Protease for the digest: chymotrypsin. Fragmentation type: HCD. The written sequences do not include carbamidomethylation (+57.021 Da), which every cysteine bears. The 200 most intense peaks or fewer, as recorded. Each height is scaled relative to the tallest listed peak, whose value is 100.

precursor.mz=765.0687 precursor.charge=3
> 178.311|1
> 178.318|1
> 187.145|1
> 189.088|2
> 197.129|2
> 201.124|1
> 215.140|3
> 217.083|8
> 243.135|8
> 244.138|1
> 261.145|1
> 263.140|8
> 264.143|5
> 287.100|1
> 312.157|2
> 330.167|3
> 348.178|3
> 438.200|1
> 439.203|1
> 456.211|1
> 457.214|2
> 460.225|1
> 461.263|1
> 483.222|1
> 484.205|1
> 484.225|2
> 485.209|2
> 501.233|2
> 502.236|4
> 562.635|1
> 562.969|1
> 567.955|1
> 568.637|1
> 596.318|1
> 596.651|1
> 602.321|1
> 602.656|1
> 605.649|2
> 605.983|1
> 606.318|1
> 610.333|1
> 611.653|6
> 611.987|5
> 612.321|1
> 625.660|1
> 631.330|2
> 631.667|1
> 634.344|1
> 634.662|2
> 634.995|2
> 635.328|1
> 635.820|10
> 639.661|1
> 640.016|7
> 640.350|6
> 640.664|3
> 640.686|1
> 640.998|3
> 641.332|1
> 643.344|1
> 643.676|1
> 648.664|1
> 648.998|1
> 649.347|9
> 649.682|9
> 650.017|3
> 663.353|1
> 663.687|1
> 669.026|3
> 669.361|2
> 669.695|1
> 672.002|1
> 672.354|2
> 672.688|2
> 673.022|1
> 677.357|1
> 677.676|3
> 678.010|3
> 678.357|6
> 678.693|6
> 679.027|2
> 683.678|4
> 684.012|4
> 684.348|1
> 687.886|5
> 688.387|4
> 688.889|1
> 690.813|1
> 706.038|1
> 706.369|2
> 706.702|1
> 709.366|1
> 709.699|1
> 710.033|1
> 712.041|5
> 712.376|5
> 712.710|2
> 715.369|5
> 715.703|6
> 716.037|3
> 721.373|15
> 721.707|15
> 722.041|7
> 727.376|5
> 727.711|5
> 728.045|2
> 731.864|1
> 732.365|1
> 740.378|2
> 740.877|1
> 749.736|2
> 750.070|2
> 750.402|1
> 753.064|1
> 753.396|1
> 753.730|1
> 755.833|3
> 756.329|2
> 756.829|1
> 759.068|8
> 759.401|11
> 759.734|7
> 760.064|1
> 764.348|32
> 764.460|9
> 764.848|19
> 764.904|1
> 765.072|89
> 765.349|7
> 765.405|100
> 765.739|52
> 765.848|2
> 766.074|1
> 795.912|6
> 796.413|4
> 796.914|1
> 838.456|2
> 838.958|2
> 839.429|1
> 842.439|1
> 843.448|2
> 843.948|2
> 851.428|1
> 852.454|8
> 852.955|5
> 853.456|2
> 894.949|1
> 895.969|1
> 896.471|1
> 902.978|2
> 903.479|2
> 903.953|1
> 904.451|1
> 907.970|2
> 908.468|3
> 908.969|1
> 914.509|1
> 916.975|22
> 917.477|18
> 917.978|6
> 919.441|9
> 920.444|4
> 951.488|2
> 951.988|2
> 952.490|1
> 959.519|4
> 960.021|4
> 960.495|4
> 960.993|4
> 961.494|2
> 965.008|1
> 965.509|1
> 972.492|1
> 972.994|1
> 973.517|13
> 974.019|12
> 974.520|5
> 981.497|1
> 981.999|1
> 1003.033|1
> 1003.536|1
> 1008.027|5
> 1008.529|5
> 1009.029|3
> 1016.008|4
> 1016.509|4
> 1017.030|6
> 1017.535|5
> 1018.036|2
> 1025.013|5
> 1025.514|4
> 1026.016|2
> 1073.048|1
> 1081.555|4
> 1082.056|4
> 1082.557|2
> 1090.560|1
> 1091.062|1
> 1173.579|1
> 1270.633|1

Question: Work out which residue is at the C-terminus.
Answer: L/I = leucine or isoleucine.

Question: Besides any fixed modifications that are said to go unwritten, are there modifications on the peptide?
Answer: Yes, the peptide is modified: cyclisation to pyroglutamate on the N-terminus.

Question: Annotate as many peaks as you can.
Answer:
y2 261.15
y3 348.18
y4 461.26
y12^2+ 687.89
y15^2+ 842.44
b6 610.33
b9 919.44
b9^2+ 460.23
b12^2+ 631.33
b14^2+ 731.86
b15^2+ 795.91
b16^2+ 852.45
b17^2+ 916.98
b18^2+ 973.52
b19^2+ 1017.03
b20^2+ 1081.56
y2-H2O 243.14
y3-H2O 330.17
b16-H2O^2+ 843.45
b17-H2O^2+ 907.97
b17-NH3^2+ 908.47
b18-NH3^2+ 965.01
b19-H2O^2+ 1008.03
b20-NH3^2+ 1073.05
a2 197.13
p-H2O^3+ 759.07
p^3+ 765.07
y2-H2O isotope 244.14
y12^2+ isotope 688.39
y12^2+ 2nd isotope 688.89
b14^2+ isotope 732.37
p-H2O^3+ isotope 759.40
p-H2O^3+ 2nd isotope 759.73
p-H2O^3+ 3rd isotope 760.06
p^3+ isotope 765.41
p^3+ 2nd isotope 765.74
p^3+ 3rd isotope 766.07
b15^2+ isotope 796.41
b15^2+ 2nd isotope 796.91
b16-H2O^2+ isotope 843.95
b16^2+ isotope 852.96
b16^2+ 2nd isotope 853.46
b17-NH3^2+ isotope 908.97
b17^2+ isotope 917.48
b17^2+ 2nd isotope 917.98
b9 isotope 920.44
b18-NH3^2+ isotope 965.51
b18^2+ isotope 974.02
b18^2+ 2nd isotope 974.52
b19-H2O^2+ isotope 1008.53
b19-H2O^2+ 2nd isotope 1009.03
b19^2+ isotope 1017.54
b19^2+ 2nd isotope 1018.04
b20^2+ isotope 1082.06
b20^2+ 2nd isotope 1082.56

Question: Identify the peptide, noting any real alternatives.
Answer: (pyro)-QITAGRHGDSVRNSKIEISEL
How sure: 99%

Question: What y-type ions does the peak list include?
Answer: y2, y3, y4, y12 and y15.